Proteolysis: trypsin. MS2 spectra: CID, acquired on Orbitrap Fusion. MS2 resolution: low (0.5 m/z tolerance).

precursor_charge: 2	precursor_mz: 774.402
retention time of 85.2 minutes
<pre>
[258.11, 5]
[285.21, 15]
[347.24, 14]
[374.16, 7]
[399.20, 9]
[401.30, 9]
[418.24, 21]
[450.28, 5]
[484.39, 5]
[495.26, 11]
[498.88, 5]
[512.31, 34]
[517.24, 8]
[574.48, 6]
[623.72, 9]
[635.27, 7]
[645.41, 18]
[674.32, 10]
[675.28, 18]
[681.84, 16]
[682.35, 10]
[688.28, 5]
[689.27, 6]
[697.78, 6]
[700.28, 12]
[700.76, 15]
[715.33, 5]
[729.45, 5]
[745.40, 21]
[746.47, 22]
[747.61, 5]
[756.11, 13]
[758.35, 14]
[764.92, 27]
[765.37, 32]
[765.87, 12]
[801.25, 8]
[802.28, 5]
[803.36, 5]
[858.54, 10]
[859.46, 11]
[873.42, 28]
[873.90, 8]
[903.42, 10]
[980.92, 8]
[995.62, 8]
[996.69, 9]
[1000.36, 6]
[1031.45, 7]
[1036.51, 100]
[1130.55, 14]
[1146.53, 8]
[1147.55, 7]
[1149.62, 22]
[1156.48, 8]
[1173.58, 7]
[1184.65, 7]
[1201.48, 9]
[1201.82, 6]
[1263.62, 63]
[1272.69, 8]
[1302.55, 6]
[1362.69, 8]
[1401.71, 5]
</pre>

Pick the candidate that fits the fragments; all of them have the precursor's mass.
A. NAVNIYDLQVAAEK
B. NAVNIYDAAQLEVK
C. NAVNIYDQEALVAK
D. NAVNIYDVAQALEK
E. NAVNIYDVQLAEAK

A = NAVNIYDLQVAAEK. Per candidate, the matched b and y ions number 21 for A, 14 for B, 12 for C, 13 for D and 16 for E.

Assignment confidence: firm
Assignments: y2-H2O = 258.11 | b3 = 285.21 | y3 = 347.24 | b4 = 399.20 | y4 = 418.24 | a5 = 484.39 | b5-NH3 = 495.26 | b5 = 512.31 | y5 = 517.24 | y6 = 645.41 | b6 = 675.28 | y12++ = 681.84 | y7 = 758.35 | parent-H2O++ = 765.37 | y8 = 873.42 | b8 = 903.42 | b9 = 1031.45 | y9 = 1036.51 | b10 = 1130.55 | y10 = 1149.62 | a11 = 1173.58 | b11-NH3 = 1184.65 | b11 = 1201.48 | y11 = 1263.62 | b12 = 1272.69 | y12 = 1362.69 | b13 = 1401.71